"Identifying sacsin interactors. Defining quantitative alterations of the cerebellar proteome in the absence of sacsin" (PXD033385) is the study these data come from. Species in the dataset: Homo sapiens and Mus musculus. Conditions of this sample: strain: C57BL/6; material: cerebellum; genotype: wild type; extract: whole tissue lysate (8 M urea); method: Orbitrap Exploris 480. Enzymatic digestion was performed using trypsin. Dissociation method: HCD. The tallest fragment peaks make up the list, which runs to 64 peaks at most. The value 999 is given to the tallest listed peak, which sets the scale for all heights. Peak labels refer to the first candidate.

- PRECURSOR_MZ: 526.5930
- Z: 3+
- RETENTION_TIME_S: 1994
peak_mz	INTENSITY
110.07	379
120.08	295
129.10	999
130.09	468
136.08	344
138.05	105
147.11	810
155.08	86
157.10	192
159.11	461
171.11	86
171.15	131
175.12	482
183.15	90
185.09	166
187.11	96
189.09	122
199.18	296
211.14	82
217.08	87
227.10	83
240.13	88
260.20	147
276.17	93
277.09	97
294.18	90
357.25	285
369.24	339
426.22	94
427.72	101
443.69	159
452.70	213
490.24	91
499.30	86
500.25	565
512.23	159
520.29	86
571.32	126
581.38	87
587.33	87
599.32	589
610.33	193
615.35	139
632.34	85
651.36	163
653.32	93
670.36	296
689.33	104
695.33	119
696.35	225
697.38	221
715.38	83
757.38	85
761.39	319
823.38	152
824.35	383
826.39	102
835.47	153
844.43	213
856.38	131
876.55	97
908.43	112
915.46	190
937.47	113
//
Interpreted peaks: y1 = 147.11; y2 = 260.20; y3 = 357.25; y5 = 632.34; y6 = 761.39; y7 = 908.43; y8^2 = 490.24; b5 = 500.25; b6 = 599.32; b7 = 670.36; y1-18 = 129.10; y1-17 = 130.09; y7-64 = 844.43; y8-64 = 915.46; b2-17 = 240.13; b7-17 = 653.32; a6 = 571.32
Sequence: KQDGAVAM(ox)EM(ox)QPLK
Confidence: 0.99
Close rivals: none in contention
Precursor error: -1.1 ppm
Explained intensity: 41%
Bond coverage: 8 of 13